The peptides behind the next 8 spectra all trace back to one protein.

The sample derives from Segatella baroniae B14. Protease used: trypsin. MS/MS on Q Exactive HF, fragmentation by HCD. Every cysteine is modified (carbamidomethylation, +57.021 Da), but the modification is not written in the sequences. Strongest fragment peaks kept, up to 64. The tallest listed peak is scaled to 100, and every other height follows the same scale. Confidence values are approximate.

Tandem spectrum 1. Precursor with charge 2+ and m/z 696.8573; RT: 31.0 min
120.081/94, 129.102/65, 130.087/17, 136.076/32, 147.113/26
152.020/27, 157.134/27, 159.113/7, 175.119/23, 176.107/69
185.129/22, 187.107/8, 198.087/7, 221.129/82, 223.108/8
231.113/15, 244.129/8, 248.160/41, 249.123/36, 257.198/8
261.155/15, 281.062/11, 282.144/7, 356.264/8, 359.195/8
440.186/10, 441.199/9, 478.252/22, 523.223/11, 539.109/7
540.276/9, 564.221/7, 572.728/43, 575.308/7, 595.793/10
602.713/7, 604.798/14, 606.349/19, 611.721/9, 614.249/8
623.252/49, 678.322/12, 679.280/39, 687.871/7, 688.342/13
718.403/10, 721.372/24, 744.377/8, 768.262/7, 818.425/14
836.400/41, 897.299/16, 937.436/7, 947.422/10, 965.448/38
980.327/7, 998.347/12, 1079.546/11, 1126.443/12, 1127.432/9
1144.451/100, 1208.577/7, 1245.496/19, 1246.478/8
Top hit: ALENFDKADKNK (0.99)
Fragment matches:
| m/z | ion |
|---|---|
| 147.113 | y1 |
| 261.155 | y2 |
| 575.308 | y5 |
| 818.425 | y7 |
| 1079.546 | y9 |
| 540.276 | y9++ |
| 1208.577 | y10 |
| 604.798 | y10++ |
| 185.129 | b2 |
| 129.102 | y1-H2O |
| 130.087 | y1-NH3 |
| 244.129 | y2-NH3 |
| 595.793 | y10-H2O++ |
| 157.134 | a2 |
| 688.342 | parent-NH3++ |
| 120.081 | F immonium |

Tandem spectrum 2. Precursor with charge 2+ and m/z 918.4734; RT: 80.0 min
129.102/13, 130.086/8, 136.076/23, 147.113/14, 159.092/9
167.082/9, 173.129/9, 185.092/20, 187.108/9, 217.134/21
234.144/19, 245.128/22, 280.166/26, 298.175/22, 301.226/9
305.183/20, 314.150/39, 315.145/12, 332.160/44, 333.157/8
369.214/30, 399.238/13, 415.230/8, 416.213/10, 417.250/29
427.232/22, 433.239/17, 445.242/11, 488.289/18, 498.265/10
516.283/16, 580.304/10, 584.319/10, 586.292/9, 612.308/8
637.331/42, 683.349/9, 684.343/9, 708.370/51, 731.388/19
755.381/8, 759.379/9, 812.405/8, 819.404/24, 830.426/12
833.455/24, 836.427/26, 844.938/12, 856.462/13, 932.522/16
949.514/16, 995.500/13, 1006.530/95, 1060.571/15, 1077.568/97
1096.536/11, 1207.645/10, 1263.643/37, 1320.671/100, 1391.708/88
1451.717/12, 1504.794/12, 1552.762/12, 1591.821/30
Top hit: FPSIAGWAGLQAGFQASK (0.99)
Fragment matches:
| m/z | ion |
|---|---|
| 147.113 | y1 |
| 234.144 | y2 |
| 305.183 | y3 |
| 433.239 | y4 |
| 580.304 | y5 |
| 637.331 | y6 |
| 708.370 | y7 |
| 836.427 | y8 |
| 949.514 | y9 |
| 1006.530 | y10 |
| 1077.568 | y11 |
| 1263.643 | y12 |
| 1320.671 | y13 |
| 1391.708 | y14 |
| 1504.794 | y15 |
| 1591.821 | y16 |
| 844.938 | y17++ |
| 245.128 | b2 |
| 332.160 | b3 |
| 445.242 | b4 |
| 516.283 | b5 |
| 759.379 | b7 |
| 830.426 | b8 |
| 129.102 | y1-H2O |
| 130.086 | y1-NH3 |
| 415.230 | y4-H2O |
| 416.213 | y4-NH3 |
| 819.404 | y8-NH3 |
| 314.150 | b3-H2O |
| 427.232 | b4-H2O |
| 498.265 | b5-H2O |
| 812.405 | b8-H2O |
| 217.134 | a2 |
| 417.250 | a4 |
| 488.289 | a5 |
| 731.388 | a7 |
| 167.082 | int. PS-H2O |
| 185.092 | int. PS |
| 280.166 | int. PSI-H2O |
| 298.175 | int. PSI |
| 315.145 | int. AGW |
| 333.157 | int. GFQ |
| 369.214 | int. PSIA |
| 159.092 | W immonium |
Likely co-fragmented peptide: ATITEDFQVMQNLVTK, charge 2, m/z 919.47; its peaks: y7 833.455, y8 932.522, y10 1207.645, y12 1451.717, y13 1552.762

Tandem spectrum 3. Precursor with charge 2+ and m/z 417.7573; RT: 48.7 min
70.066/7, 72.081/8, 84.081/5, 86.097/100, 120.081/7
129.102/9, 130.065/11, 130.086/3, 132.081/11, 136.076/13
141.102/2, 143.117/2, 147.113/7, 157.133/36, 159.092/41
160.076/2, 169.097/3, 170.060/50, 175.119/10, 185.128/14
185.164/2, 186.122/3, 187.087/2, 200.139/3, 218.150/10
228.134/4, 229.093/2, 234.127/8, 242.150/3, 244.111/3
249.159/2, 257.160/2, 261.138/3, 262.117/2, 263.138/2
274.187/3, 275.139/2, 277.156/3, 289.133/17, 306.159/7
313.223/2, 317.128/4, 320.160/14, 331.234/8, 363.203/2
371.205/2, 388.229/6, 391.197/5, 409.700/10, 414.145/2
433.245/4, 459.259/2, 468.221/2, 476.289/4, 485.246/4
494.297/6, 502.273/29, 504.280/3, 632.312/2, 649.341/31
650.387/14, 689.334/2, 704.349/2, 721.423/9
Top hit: LAGVYLAK (0.99)
Fragment matches:
| m/z | ion |
|---|---|
| 147.113 | y1 |
| 218.150 | y2 |
| 331.234 | y3 |
| 494.297 | y4 |
| 650.387 | y6 |
| 721.423 | y7 |
| 185.128 | b2 |
| 242.150 | b3 |
| 504.280 | b5 |
| 129.102 | y1-H2O |
| 130.086 | y1-NH3 |
| 200.139 | y2-H2O |
| 313.223 | y3-H2O |
| 476.289 | y4-H2O |
| 157.133 | a2 |
| 228.134 | int. AGV |
| 320.160 | int. GVY |
| 391.197 | int. AGVY |
| 433.245 | int. GVYL |
| 72.081 | V immonium |
| 84.081 | K-NH3 immonium |
| 86.097 | L/I immonium |
| 136.076 | Y immonium |

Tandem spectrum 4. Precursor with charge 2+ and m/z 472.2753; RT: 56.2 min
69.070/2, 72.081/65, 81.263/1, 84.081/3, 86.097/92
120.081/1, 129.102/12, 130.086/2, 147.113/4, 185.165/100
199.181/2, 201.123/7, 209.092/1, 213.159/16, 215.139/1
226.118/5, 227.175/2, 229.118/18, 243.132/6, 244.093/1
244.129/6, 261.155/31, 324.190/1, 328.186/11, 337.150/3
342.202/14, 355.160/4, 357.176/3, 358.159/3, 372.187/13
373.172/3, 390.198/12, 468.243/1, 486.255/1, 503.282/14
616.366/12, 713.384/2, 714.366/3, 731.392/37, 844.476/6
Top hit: VIDLLENK (0.99)
Fragment matches:
| m/z | ion |
|---|---|
| 147.113 | y1 |
| 261.155 | y2 |
| 390.198 | y3 |
| 503.282 | y4 |
| 616.366 | y5 |
| 731.392 | y6 |
| 844.476 | y7 |
| 213.159 | b2 |
| 328.186 | b3 |
| 129.102 | y1-H2O |
| 130.086 | y1-NH3 |
| 244.129 | y2-NH3 |
| 372.187 | y3-H2O |
| 373.172 | y3-NH3 |
| 486.255 | y4-NH3 |
| 713.384 | y6-H2O |
| 714.366 | y6-NH3 |
| 185.165 | a2 |
| 199.181 | int. LL-CO |
| 201.123 | int. ID-CO |
| 215.139 | int. LE-CO |
| 227.175 | int. LL |
| 229.118 | int. ID |
| 243.132 | int. LE |
| 244.093 | int. EN |
| 342.202 | int. IDL |
| 357.176 | int. LEN |
| 72.081 | V immonium |
| 84.081 | K-NH3 immonium |
| 86.097 | L/I immonium |

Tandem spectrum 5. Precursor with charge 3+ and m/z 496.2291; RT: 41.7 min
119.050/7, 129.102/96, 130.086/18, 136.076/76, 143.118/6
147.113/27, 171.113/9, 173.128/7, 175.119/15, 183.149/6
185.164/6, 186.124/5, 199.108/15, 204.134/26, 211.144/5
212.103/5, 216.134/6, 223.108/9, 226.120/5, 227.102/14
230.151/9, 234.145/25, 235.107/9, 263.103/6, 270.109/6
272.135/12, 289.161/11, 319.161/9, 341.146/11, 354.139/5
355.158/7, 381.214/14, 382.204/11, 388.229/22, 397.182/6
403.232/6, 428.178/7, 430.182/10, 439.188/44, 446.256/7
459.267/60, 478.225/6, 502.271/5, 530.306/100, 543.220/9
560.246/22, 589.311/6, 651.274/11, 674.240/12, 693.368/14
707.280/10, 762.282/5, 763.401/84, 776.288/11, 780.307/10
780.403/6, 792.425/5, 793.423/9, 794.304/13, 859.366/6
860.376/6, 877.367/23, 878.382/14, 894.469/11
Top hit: NPQGYM(ox)SYAAVNR (0.99)
Fragment matches:
| m/z | ion |
|---|---|
| 175.119 | y1 |
| 289.161 | y2 |
| 388.229 | y3 |
| 459.267 | y4 |
| 530.306 | y5 |
| 693.368 | y6 |
| 780.403 | y7 |
| 212.103 | b2 |
| 397.182 | b4 |
| 560.246 | b5 |
| 707.280 | b6 |
| 794.304 | b7 |
| 272.135 | y2-NH3 |
| 543.220 | b5-NH3 |
| 136.076 | Y immonium |

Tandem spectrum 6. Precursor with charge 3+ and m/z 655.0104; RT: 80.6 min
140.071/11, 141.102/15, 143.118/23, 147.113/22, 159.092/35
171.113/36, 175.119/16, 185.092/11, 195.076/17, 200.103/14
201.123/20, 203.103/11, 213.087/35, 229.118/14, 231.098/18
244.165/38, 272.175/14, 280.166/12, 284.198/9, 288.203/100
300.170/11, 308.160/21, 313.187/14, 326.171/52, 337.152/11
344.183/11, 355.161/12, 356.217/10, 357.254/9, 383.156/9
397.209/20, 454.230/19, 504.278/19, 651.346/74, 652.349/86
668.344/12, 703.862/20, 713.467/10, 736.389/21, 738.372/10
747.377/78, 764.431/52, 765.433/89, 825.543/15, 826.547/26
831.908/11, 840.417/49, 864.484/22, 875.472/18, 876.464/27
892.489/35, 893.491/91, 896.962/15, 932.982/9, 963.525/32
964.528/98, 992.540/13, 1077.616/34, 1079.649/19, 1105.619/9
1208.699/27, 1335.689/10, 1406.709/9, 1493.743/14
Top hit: VALWSADDLQKFEEAIK (0.99)
Fragment matches:
| m/z | ion |
|---|---|
| 147.113 | y1 |
| 736.389 | y6 |
| 864.484 | y7 |
| 992.540 | y8 |
| 1105.619 | y9 |
| 1335.689 | y11 |
| 668.344 | y11++ |
| 1406.709 | y12 |
| 703.862 | y12++ |
| 1493.743 | y13 |
| 747.377 | y13++ |
| 840.417 | y14++ |
| 896.962 | y15++ |
| 171.113 | b2 |
| 284.198 | b3 |
| 738.372 | y13-H2O++ |
| 831.908 | y14-NH3++ |
| 143.118 | a2 |
| 159.092 | W immonium |
Likely co-fragmented peptide: ETLAQIFTDIR, charge 2, m/z 653.85; its peaks: y1 175.119, b2 231.098, y2 288.203, b3 344.183, y4 504.278, y5 651.346, y6 764.431, y7 892.489, y8 963.525

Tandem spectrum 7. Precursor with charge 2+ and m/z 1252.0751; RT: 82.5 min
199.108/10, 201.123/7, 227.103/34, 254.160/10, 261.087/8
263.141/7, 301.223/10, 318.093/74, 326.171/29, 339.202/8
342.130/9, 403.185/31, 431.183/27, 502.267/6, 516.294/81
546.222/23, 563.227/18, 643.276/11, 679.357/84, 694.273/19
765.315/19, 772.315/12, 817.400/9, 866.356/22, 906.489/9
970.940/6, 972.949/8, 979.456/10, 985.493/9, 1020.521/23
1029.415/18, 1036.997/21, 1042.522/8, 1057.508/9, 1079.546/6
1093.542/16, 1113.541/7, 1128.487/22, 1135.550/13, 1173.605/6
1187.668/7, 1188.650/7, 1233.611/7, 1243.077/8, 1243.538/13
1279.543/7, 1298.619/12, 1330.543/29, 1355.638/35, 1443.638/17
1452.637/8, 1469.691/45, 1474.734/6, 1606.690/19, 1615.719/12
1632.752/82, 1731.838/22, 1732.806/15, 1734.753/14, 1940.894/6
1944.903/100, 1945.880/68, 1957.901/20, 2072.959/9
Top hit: SDDIKPLQYISDVYTAMGDEDK (0.99)
Fragment matches:
| m/z | ion |
|---|---|
| 563.227 | y5 |
| 694.273 | y6 |
| 765.315 | y7 |
| 866.356 | y8 |
| 1029.415 | y9 |
| 1128.487 | y10 |
| 1243.538 | y11 |
| 1330.543 | y12 |
| 1443.638 | y13 |
| 1606.690 | y14 |
| 1734.753 | y15 |
| 1944.903 | y17 |
| 972.949 | y17++ |
| 2072.959 | y18 |
| 1036.997 | y18++ |
| 1093.542 | y19++ |
| 318.093 | b3 |
| 431.183 | b4 |
| 1173.605 | b10 |
| 1474.734 | b13 |
| 1940.894 | b17 |
| 1042.522 | b9-H2O |
| 403.185 | a4 |
| 1243.077 | parent-H2O++ |
| 339.202 | int. PLQ |
| 502.267 | int. PLQY |

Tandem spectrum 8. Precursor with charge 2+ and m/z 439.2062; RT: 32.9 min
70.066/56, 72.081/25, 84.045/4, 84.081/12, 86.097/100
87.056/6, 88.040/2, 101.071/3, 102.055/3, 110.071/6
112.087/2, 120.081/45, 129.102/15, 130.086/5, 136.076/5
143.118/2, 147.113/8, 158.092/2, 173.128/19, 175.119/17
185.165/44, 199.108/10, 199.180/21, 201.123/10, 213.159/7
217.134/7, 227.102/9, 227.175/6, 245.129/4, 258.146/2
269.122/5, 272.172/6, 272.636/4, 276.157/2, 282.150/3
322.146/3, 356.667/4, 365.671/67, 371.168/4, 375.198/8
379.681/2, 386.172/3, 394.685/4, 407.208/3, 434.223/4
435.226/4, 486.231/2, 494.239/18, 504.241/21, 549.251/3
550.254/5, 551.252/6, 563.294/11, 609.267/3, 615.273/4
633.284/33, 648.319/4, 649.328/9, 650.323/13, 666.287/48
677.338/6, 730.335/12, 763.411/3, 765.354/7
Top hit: FPEEAER (0.99)
Fragment matches:
| m/z | ion |
|---|---|
| 175.119 | y1 |
| 375.198 | y3 |
| 504.241 | y4 |
| 633.284 | y5 |
| 730.335 | y6 |
| 365.671 | y6++ |
| 245.129 | b2 |
| 158.092 | y1-NH3 |
| 486.231 | y4-H2O |
| 615.273 | y5-H2O |
| 356.667 | y6-H2O++ |
| 217.134 | a2 |
| 70.066 | P immonium |
| 84.045 | E-H2O immonium |
| 102.055 | E immonium |
| 112.087 | R-NH3 immonium |
| 120.081 | F immonium |

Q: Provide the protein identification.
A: TPR domain protein (PBR_1107, D8E017).

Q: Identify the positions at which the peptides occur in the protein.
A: NPQGYMSYAAVNR (123-135), FPEEAER (137-143), ALENFDKADKNK (174-185), VALWSADDLQKFEEAIK (227-243), SDDIKPLQYISDVYTAMGDEDK (289-310), LAGVYLAK (333-340), FPSIAGWAGLQAGFQASK (367-384), VIDLLENK (398-405).

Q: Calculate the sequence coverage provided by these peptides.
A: Covered: 105 of 466 residues = 23%.